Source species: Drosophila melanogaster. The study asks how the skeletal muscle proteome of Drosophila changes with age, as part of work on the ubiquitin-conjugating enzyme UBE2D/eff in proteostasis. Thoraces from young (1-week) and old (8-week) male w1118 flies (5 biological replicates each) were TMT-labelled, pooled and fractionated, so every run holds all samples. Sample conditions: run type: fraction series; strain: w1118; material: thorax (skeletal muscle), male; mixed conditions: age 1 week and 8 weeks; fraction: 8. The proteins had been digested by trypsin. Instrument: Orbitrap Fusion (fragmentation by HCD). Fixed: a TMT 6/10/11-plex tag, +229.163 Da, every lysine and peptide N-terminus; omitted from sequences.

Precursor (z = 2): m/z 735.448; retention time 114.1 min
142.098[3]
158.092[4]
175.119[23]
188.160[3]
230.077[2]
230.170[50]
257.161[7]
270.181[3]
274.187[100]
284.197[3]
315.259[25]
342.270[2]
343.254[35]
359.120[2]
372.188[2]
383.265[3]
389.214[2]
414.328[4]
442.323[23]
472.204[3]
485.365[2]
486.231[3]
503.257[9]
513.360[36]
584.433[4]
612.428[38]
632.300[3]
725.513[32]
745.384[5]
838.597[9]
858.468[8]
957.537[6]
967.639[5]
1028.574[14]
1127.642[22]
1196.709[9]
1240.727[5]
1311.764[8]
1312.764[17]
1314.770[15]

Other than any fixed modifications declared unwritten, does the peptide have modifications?
Modifications to report: none.

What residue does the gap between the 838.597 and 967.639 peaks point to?
The two peaks differ by 129.042; this matches glutamate (E), residue mass 129.043.

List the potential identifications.
IVAVLLENDVR
How sure: confident, 99%

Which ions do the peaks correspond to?
158.092 = y1-NH3, 175.119 = y1, 230.077 = internal ND, 230.170 = cleaved tag, 257.161 = y2-NH3, 270.181 = internal VAV, 274.187 = y2, 284.197 = internal AVL, 315.259 = a1, 343.254 = b1, 359.120 = internal END, 372.188 = y3-NH3, 383.265 = internal VAVL, 389.214 = y3, 414.328 = a2, 442.323 = b2, 472.204 = internal LEND, 485.365 = a3, 486.231 = y4-NH3, 503.257 = y4, 513.360 = b3, 584.433 = a4, 612.428 = b4, 632.300 = y5, 725.513 = b5, 745.384 = y6, 838.597 = b6, 858.468 = y7, 957.537 = y8, 967.639 = b7, 1028.574 = y9, 1127.642 = y10, 1196.709 = b9

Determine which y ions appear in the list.
y1, y2, y3, y4, y5, y6, y7, y8, y9 and y10.

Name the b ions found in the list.
b1, b2, b3, b4, b5, b6, b7 and b9.

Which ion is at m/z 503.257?
The signal at m/z 503.257 corresponds to y4, namely the last 4 residues (NDVR), charge 1+.